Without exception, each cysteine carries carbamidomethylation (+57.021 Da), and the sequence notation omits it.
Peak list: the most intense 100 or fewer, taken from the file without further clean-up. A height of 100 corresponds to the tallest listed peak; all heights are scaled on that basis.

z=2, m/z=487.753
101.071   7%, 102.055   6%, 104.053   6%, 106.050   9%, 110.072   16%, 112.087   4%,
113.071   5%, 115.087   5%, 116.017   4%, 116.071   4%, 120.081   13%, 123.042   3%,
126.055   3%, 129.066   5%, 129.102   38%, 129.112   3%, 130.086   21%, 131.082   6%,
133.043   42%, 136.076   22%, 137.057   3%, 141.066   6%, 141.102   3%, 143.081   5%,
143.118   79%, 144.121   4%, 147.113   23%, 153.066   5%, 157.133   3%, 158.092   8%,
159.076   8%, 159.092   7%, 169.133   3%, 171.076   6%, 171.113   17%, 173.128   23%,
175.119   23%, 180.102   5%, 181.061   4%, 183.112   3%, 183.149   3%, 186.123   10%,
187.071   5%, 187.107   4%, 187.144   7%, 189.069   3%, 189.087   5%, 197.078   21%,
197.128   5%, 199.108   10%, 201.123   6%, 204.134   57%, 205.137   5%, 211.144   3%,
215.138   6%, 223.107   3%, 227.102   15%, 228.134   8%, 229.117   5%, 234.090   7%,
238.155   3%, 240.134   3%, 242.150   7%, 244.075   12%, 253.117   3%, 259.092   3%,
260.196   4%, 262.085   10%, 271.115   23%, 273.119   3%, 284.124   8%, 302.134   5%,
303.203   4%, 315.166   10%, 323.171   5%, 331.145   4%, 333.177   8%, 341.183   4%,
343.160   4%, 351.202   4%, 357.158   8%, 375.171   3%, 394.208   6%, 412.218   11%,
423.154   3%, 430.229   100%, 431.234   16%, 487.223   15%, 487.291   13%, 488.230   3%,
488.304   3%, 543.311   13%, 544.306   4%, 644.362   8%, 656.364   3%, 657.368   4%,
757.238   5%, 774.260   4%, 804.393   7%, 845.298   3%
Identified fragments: 147.11 (y1), 204.13 (y2), 333.18 (y3), 430.23 (y4), 543.31 (y5), 644.36 (y6), 804.39 (y7), 171.11 (b2), 331.15 (b3), 129.10 (y1-H2O), 130.09 (y1-NH3), 186.12 (y2-H2O), 187.11 (y2-NH3), 315.17 (y3-H2O), 412.22 (y4-H2O), 143.12 (a2), 284.12 (int(PEG)), 357.16 (int(LCT-H2O)), 375.17 (int(LCT)), 102.06 (imm. E), 133.04 (imm. C(cam)), 144.12 (a2 M+1), 205.14 (y2 M+1), 431.23 (y4 M+1)
Call: GLCTIPEGK (prob. 99%)
Modified residues: only the fixed ones
Calculated monoisotopic mass: 973.4903 Da
Matched intensity: 50%
Cleavages seen: 7 of 8
Cleavage: one end was not made by the enzyme
Residues the ladder does not order: G1-L2

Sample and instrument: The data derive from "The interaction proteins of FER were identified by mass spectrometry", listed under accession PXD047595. This one is from Arabidopsis thaliana. The digest was prepared with trypsin. Fragmentation by HCD; spectra measured on Q Exactive Plus.